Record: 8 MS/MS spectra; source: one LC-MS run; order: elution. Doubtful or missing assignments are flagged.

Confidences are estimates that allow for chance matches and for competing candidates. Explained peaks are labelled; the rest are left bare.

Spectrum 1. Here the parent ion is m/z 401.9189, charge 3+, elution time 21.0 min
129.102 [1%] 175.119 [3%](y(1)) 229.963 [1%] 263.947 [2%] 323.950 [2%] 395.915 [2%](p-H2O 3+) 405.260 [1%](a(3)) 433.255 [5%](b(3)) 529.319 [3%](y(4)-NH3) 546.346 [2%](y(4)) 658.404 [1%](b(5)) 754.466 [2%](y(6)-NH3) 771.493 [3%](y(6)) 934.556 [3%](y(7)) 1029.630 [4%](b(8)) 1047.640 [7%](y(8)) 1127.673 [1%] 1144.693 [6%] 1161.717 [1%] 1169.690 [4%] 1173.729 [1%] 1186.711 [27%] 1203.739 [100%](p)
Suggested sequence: RLYPKSKRR - very high, 99%

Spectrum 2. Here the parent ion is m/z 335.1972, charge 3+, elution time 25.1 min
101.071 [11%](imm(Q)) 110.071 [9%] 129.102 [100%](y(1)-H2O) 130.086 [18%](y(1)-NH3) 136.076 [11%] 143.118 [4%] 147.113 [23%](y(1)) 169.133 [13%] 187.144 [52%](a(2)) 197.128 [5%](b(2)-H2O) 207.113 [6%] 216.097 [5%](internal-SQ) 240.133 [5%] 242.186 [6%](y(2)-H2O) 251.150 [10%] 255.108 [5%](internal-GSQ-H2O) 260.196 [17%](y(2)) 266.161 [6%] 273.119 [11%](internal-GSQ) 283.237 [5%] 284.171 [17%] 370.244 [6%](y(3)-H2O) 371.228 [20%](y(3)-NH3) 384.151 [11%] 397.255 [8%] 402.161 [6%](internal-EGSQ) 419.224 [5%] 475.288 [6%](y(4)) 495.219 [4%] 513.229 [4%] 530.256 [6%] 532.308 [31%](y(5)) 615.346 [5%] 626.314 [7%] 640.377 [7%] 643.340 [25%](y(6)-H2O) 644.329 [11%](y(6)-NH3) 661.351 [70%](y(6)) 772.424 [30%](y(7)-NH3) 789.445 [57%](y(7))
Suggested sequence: TIKEGSQLK - very high, 99%

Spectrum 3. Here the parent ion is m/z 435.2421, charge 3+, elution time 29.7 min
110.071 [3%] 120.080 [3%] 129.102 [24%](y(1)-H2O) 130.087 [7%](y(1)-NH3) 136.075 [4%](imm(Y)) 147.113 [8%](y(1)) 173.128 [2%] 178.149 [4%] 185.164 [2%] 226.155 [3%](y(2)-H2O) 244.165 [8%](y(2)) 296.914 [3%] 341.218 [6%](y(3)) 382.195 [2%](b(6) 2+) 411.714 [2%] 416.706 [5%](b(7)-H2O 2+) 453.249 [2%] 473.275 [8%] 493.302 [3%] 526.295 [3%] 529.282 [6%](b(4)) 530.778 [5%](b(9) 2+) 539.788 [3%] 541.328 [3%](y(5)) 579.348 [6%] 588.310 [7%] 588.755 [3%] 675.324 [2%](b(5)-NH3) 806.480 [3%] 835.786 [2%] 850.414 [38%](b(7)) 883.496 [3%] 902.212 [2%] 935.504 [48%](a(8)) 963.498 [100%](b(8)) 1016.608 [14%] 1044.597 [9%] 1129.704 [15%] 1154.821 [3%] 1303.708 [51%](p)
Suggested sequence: RTRDYASLPPK - very high, 99%

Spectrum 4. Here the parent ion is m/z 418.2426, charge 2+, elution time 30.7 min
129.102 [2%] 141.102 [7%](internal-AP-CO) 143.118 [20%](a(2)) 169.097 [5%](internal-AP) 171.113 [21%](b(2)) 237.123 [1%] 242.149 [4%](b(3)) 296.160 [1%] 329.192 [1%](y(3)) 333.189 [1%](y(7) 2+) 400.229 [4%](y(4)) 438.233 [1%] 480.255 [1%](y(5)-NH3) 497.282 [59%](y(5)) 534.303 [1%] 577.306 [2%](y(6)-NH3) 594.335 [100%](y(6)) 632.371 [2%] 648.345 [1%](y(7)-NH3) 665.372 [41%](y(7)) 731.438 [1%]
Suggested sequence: AVAPPAGPR - moderate, 70%; or AVAPPAGRP - very low, 25%

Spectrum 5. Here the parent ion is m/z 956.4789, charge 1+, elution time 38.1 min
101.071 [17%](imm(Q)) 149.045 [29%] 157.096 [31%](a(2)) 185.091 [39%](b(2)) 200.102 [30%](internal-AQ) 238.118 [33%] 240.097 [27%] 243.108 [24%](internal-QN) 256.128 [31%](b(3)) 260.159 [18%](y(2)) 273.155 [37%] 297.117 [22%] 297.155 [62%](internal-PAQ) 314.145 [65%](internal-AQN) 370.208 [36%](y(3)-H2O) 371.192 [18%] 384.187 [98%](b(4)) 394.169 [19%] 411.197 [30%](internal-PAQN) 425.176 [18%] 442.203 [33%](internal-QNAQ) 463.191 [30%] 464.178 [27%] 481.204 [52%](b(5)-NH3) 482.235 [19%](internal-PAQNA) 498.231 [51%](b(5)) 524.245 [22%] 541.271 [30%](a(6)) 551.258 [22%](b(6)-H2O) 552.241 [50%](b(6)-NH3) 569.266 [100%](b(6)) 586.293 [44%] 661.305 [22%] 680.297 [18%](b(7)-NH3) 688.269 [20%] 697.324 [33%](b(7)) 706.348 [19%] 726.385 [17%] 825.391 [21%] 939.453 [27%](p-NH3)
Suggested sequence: SPAQNAQQL - very high, 99%

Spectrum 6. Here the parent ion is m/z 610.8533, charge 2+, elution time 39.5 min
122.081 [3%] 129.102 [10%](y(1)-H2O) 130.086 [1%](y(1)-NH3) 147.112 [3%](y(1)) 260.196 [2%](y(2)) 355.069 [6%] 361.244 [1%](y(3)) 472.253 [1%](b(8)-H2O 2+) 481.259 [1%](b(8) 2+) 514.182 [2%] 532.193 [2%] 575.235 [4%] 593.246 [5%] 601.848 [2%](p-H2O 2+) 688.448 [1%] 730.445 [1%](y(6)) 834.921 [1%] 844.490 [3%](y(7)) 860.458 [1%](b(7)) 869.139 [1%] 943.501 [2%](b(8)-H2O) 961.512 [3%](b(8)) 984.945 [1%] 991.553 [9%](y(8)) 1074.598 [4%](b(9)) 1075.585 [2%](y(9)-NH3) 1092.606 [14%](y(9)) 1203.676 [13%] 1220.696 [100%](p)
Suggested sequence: KTFNQQLTLK - very high, 99%

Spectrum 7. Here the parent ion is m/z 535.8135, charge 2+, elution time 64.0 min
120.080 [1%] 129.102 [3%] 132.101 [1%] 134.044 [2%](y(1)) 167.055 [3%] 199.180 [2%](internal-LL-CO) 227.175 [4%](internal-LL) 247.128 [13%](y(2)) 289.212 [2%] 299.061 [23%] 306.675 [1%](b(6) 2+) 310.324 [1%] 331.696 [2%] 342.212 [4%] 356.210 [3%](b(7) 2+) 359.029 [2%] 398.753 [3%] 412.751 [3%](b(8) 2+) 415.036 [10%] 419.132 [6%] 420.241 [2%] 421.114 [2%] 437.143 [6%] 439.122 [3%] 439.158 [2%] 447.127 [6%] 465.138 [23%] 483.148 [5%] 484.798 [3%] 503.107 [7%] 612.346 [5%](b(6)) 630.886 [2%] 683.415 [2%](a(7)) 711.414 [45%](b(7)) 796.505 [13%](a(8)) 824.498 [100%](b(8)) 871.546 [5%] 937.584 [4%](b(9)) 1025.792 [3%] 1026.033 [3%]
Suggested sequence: SGPRTLVLLD - high, 85%

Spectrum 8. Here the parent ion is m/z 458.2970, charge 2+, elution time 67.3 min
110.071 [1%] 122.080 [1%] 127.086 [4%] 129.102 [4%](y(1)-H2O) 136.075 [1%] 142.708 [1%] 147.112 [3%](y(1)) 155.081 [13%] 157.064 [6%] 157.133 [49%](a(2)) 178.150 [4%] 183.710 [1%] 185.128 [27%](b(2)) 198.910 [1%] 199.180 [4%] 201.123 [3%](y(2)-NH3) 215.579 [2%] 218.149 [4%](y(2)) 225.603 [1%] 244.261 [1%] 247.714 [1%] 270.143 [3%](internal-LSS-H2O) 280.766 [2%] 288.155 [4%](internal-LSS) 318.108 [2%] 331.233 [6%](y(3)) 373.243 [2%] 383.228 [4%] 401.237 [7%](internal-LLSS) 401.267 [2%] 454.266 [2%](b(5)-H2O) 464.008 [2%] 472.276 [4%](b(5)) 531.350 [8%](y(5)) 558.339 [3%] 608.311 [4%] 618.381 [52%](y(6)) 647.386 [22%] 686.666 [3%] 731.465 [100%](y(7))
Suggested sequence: ALLSSILAK - very high, 99%

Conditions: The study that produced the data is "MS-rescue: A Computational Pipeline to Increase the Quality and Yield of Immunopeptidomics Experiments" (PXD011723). The origin of the sample is Homo sapiens. The peptides under study were measured in the absence of a protease digestion step. Acquired on Orbitrap Fusion Lumos.